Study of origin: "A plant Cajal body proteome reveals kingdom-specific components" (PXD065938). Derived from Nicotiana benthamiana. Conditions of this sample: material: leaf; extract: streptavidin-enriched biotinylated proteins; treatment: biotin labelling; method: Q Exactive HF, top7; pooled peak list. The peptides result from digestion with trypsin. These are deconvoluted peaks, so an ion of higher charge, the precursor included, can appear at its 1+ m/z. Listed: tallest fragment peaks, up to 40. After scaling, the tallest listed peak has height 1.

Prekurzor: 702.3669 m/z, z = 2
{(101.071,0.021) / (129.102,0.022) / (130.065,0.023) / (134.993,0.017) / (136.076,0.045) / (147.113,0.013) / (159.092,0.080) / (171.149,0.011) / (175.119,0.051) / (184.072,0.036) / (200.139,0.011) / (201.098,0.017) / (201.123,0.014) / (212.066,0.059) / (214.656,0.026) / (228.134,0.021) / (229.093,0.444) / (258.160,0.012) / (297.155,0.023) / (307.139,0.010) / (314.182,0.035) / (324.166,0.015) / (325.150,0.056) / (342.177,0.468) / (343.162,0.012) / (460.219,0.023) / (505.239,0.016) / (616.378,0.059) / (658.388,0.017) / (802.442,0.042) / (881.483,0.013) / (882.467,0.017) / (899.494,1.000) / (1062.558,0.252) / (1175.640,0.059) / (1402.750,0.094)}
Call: NNLYPGEGTGLLR [65%]; else NNIYPGEGTGLLR [30%]
Leucine and isoleucine cannot be told apart here.
Annotated peaks (top candidate):
Imm-Y: 136.076
y1: 175.119
internal NL-CO: 200.139
a2: 201.098
b2-NH3: 212.066
internal NL: 228.134
b2: 229.093
a3: 314.182
b3-H2O: 324.166
b3-NH3: 325.150
b3: 342.177
b4: 505.239
y6: 616.378
y8: 802.442
y9-H2O: 881.483
y9-NH3: 882.467
y9: 899.494
y10: 1062.558
y11: 1175.640